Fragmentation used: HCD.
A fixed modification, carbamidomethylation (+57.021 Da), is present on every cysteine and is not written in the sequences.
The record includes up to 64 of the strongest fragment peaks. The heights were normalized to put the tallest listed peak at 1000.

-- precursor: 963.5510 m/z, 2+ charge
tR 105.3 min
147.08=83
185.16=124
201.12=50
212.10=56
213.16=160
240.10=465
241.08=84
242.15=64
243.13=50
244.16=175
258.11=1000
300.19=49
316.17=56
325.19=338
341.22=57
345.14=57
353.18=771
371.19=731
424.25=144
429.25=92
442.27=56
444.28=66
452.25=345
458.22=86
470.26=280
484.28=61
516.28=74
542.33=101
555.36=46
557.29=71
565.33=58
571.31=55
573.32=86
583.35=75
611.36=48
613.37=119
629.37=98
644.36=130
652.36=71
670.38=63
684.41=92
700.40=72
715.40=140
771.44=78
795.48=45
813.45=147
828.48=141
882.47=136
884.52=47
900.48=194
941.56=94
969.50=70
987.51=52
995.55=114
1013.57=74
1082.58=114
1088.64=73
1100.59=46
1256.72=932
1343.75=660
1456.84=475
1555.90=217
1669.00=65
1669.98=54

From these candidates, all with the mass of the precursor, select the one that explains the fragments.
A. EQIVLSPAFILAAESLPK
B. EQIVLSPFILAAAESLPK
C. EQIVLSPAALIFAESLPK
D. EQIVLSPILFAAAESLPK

Result: A, EQIVLSPAFILAAESLPK.

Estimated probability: 99%
What each peak is: 244.16 (y2), 444.28 (y4), 573.32 (y5), 644.36 (y6), 715.40 (y7), 828.48 (y8), 941.56 (y9), 1088.64 (y10), 1256.72 (y12), 1343.75 (y13), 1456.84 (y14), 1555.90 (y15), 1669.00 (y16), 258.11 (b2), 371.19 (b3), 470.26 (b4), 583.35 (b5), 670.38 (b6), 240.10 (b2-H2O), 241.08 (b2-NH3), 353.18 (b3-H2O), 452.25 (b4-H2O), 565.33 (b5-H2O), 652.36 (b6-H2O), 442.27 (a4), 185.16 (int. IV-CO), 201.12 (int. LS), 213.16 (int. IV), 242.15 (int. QI), 300.19 (int. VLS), 316.17 (int. PAF), 341.22 (int. QIV), 429.25 (int. PAFI), 542.33 (int. PAFIL), 613.37 (int. PAFILA)